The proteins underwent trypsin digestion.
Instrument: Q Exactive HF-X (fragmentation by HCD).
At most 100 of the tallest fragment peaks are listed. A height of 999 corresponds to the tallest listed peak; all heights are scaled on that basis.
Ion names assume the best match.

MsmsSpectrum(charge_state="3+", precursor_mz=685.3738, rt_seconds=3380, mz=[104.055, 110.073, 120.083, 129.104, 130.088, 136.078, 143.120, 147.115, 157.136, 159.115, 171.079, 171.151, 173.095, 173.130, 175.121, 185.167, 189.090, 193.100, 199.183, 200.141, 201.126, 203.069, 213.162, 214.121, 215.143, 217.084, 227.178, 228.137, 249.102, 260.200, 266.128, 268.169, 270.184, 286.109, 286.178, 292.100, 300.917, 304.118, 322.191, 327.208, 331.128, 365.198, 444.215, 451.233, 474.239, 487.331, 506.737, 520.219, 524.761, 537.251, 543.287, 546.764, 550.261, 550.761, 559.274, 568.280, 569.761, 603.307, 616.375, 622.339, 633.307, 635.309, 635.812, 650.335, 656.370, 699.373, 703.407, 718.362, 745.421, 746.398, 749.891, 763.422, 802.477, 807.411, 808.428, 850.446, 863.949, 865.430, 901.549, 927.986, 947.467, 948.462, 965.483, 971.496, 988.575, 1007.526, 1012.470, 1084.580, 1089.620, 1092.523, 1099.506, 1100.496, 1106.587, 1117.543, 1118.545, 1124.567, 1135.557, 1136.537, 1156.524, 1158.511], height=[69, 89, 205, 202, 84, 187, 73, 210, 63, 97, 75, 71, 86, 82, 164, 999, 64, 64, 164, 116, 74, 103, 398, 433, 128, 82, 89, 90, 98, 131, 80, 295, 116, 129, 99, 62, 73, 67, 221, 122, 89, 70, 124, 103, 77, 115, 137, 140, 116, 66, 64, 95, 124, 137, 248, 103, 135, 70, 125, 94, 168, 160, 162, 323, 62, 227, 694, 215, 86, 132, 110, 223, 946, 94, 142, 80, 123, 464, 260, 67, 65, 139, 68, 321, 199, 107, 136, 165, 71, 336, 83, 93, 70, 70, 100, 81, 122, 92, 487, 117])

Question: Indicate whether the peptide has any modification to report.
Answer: None.

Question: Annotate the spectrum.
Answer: 110.073 -> immonium H, 129.104 -> y1-18, 130.088 -> y1-17, 147.115 -> y1, 249.102 -> b2-17, 260.200 -> y2, 266.128 -> b2, 268.169 -> int. SVV-18, 286.109 -> int. SDT-18, 286.178 -> int. SVV, 304.118 -> int. SDT, 331.128 -> int. SEN, 365.198 -> b3, 444.215 -> int. SENL, 474.239 -> b9-18^2, 487.331 -> y4, 520.219 -> b5-17, 524.761 -> b10-18^2, 537.251 -> b5, 568.280 -> b11-18^2, 616.375 -> y5, 622.339 -> a6, 633.307 -> b6-17, 650.335 -> b6, 703.407 -> y6, 746.398 -> b7-17, 763.422 -> b7, 802.477 -> y7, 808.428 -> y15-17^2, 850.446 -> b8, 901.549 -> y8, 947.467 -> b9-18, 948.462 -> b9-17, 965.483 -> b9, 988.575 -> y9, 1089.620 -> y10, 1135.557 -> b11-18, 1136.537 -> b11-17

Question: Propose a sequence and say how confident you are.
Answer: QHVGDLLSDTSVVSENLLK (confident)

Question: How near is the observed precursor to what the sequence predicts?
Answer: Against the calculated m/z of 685.3637, the error is +14.8 ppm.

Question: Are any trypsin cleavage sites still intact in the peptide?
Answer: It has none.